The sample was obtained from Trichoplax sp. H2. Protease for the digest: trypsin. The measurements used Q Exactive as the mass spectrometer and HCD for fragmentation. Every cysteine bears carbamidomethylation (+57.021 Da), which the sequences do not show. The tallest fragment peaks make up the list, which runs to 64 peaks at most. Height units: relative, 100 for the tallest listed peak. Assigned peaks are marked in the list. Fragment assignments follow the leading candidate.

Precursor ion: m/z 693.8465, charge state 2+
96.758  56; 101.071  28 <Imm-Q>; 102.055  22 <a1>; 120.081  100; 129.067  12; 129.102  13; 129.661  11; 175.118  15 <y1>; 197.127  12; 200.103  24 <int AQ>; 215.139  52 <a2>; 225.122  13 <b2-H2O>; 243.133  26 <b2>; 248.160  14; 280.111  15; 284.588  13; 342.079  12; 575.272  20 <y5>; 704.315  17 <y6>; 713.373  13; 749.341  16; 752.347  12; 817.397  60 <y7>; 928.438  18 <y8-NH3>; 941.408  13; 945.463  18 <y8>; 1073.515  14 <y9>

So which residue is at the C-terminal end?
Arginine, written R.

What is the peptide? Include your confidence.
ELAQQIEEEAAR 99%

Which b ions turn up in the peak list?
b2.

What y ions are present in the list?
y1, y5, y6, y7, y8 and y9.

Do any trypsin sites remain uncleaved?
No.

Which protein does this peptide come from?
Probable ATP-dependent RNA helicase DDX23 (TRIADDRAFT_50105, B3RQJ1, Trichoplax adhaerens), residues 381 to 392.